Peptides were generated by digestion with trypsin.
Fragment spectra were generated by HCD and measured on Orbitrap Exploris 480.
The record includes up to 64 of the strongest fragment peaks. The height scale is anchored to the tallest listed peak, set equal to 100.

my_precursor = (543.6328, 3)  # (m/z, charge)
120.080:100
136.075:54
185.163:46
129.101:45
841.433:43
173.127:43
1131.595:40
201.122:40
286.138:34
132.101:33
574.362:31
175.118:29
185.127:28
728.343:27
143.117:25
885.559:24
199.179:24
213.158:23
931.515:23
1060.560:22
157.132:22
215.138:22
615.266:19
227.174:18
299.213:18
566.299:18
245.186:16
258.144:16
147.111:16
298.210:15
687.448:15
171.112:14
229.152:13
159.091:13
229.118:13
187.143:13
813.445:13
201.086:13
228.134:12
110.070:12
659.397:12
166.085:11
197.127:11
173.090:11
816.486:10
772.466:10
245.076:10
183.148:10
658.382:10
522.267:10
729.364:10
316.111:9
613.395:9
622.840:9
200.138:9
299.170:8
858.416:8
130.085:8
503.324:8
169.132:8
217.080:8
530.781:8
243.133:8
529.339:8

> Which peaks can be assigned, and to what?
- 175.118: y1 +R
- 503.324: y4 +SLK
- 574.362: y5 +A
- 687.448: y6 +I
- 816.486: y7 +E
- 931.515: y8 +D
- 1060.560: y9 +E
- 530.781: y9(2+)
- 1131.595: y10 +A
- 566.299: y10(2+)
- 622.840: y11(2+) +I
- 286.138: b3 +DGI
- 200.138: y3-NH3(2+)
- 522.267: y9-NH3(2+)
- 258.144: a3
- 316.111: internal AED

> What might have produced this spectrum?
DGIVIAEDEIASLKR
Probability: 99%

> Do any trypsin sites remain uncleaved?
Uncut after K14; total 1.

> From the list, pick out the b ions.
b3.

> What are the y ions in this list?
y1, y4, y5, y6, y7, y8, y9, y10 and y11.